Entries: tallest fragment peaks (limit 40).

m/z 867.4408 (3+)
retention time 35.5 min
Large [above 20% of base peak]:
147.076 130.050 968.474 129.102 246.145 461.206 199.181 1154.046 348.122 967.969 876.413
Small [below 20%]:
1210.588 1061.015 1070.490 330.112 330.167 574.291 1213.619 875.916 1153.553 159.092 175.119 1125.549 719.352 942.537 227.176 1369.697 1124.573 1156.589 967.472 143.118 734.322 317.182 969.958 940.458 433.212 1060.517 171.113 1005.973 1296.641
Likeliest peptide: MSELIGCPVTTVGVGPDREQTIAVQ
Confidence in the match: 90%
Mods: none
Precursor mass error: +0.8 ppm
Explained intensity: 54%
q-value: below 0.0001
Protein match: Adenylosuccinate synthetase (purA, B2UPQ6)
Position in protein: 399-423
Protein's organism: Akkermansia muciniphila
Measured neutral mass: 2599.301 Da
Order not shown by the fragments: M1-E3, G6-C7, P8-V12, G13-V14, P16-I22
Annotated peaks: 147.08 is y1; 130.05 is y1-17; 246.15 is y2; 461.21 is b4; 199.18 is int LI-28; 348.12 is b3; 330.11 is b3-18; 330.17 is int SEL; 574.29 is b5; 1213.62 is y11; 227.18 is int LI; 1369.70 is y13; 1156.59 is y10; 143.12 is int IG-28; 734.32 is b7; 317.18 is y3; 433.21 is a4; 171.11 is int IG

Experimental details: Source species: Akkermansia muciniphila ATCC BAA-835. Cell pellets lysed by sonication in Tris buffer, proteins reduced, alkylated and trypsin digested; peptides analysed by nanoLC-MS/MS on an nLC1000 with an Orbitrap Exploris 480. Experimental condition: strain: MucT (ATCC BAA-835); material: cells; medium: basal medium; treatment: vehicle control; time: 21 h. Protein digestion was performed with trypsin. Recorded with HCD fragmentation (instrument: Orbitrap Exploris 480).